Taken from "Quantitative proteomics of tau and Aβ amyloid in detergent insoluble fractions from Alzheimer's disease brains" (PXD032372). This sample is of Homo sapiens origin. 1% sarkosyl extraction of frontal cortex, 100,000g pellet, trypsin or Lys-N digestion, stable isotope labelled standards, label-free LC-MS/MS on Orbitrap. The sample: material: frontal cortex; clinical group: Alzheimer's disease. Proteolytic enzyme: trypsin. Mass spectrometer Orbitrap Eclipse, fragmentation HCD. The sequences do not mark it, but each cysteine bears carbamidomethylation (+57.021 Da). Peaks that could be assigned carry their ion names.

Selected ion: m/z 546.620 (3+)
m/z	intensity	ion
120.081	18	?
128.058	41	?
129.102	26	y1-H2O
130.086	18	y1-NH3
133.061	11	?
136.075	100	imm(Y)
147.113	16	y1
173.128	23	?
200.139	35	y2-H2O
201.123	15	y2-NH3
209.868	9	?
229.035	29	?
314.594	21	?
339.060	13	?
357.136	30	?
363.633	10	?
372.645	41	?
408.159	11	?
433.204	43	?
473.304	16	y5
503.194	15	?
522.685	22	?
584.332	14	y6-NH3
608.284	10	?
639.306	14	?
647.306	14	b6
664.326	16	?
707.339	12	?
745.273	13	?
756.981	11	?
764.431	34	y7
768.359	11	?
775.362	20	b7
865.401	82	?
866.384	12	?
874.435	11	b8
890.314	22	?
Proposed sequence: KNSTTDQVYQAIAAK (confidence 0.90)
Chemical formula: C70H116N20O25
Theoretical neutral mass: 1636.8420 Da
Intensity explained: 37%
Bond coverage: 5 of 14
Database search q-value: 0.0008
Organism: Homo sapiens
Precursor neutral mass: 1636.838 Da